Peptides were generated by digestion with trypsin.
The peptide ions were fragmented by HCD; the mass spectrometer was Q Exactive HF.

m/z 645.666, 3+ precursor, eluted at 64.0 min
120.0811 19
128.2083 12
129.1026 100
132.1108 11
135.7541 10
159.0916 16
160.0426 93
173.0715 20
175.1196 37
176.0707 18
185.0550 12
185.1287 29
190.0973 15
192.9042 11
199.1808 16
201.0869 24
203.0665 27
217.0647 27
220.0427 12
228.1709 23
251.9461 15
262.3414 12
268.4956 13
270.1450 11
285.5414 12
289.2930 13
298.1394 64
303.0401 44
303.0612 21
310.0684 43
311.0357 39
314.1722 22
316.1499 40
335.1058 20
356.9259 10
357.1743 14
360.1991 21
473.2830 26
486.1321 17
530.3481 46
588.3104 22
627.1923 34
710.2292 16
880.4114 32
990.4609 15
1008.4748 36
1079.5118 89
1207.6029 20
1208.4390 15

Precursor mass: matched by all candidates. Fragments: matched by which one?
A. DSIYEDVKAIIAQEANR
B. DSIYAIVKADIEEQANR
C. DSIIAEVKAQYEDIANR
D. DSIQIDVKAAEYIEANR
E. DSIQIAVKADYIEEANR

The peptide is DSIIAEVKAQYEDIANR (C).

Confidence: 0.99
Peak labels:
175.1196,y1
185.0550,b2-H2O
203.0665,b2
298.1394,b3-H2O
314.1722,int. IAE
316.1499,b3
360.1991,y3
473.2830,y4
588.3104,y5
880.4114,y7
990.4609,y8-H2O
1008.4748,y8
1079.5118,y9
1207.6029,y10